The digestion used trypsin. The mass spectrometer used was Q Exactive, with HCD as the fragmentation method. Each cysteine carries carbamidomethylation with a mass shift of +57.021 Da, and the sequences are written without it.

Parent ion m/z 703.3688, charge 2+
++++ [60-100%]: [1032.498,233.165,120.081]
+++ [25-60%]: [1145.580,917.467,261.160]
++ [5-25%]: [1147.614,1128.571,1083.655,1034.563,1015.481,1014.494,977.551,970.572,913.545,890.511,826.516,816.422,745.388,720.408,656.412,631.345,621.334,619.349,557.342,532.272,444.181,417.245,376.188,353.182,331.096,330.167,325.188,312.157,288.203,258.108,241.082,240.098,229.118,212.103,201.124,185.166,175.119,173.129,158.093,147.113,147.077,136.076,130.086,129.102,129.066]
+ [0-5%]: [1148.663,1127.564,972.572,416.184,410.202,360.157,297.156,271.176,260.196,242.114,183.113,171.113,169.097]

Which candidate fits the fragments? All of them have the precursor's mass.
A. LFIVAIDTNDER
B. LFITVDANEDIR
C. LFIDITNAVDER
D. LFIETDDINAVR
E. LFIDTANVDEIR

E
Totals of matched b and y ions: 4 for A, 6 for B, 5 for C, 4 for D and 11 for E.

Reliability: 0.99
What each peak is: a2 at 233.165, imm(F) at 120.081, y9 at 1032.498, b2 at 261.160, y10 at 1145.580, y8 at 917.467, y1 at 175.119, y6 at 745.388, y3 at 417.245, y2 at 288.203, y7 at 816.422, y4 at 532.272, ID internal at 229.118, ID-CO internal at 201.124, y9-H2O at 1014.494, FID internal at 376.188, IDT-H2O internal at 312.157, y1-NH3 at 158.093, y5 at 631.345, IDT internal at 330.167, y2-NH3 at 271.176, y10-H2O at 1127.564